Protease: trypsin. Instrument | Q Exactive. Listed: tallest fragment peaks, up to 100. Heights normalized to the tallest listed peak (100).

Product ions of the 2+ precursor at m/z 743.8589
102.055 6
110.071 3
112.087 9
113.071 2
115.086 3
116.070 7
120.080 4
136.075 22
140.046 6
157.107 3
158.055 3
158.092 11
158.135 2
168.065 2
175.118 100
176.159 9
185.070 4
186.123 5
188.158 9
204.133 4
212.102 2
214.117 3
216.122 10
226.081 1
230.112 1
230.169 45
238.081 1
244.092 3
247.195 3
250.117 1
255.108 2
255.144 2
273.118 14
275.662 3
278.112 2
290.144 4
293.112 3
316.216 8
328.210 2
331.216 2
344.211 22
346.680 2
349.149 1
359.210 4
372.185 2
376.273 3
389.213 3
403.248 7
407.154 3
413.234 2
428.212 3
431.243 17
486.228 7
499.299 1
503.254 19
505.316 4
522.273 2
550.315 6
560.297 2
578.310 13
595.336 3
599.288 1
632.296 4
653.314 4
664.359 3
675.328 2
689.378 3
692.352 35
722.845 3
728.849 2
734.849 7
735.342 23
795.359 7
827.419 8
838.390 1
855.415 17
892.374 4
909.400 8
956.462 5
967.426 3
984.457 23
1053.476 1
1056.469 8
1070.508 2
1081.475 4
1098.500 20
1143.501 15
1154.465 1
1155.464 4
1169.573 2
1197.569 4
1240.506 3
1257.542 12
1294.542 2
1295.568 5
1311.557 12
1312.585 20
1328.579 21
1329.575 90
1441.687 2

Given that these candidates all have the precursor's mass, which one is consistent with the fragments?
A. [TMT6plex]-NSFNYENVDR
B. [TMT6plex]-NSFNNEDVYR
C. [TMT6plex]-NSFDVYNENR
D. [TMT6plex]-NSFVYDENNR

Answer: A, [TMT6plex]-NSFNYENVDR. Compare the matched b and y ions: 18 for A, 10 for B, 8 for C and 8 for D.

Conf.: 99%
Fragment ions: 102.06 = imm(E) | 112.09 = imm(R-NH3) | 120.08 = imm(F) | 136.08 = imm(Y) | 157.11 = y(1)-H2O | 158.09 = y(1)-NH3 | 175.12 = y(1) | 186.12 = int NV-CO | 214.12 = int NV | 226.08 = int EN-H2O | 230.17 = tag ion | 244.09 = int EN | 250.12 = int NY-CO | 273.12 = y(2)-NH3 | 278.11 = int NY | 290.14 = y(2) | 293.11 = int YE | 316.22 = a(1) | 344.21 = b(1) | 349.15 = int SFN | 372.19 = y(3)-NH3 | 389.21 = y(3) | 403.25 = a(2) | 407.15 = int NYE | 413.23 = b(2)-H2O | 431.24 = b(2) | 486.23 = y(4)-NH3 | 503.25 = y(4) | 550.32 = a(3) | 560.30 = b(3)-H2O | 578.31 = b(3) | 632.30 = y(5) | 664.36 = a(4) | 675.33 = b(4)-NH3 | 692.35 = b(4) | 734.85 = prec-H2O++ | 735.34 = prec-NH3++ | 795.36 = y(6) | 827.42 = a(5) | 838.39 = b(5)-NH3 | 855.42 = b(5) | 892.37 = y(7)-NH3 | 909.40 = y(7) | 956.46 = a(6) | 967.43 = b(6)-NH3 | 984.46 = b(6) | 1056.47 = y(8) | 1070.51 = a(7) | 1081.48 = b(7)-NH3 | 1098.50 = b(7) | 1143.50 = y(9) | 1169.57 = a(8) | 1197.57 = b(8) | 1295.57 = b(9)-NH3 | 1312.59 = b(9)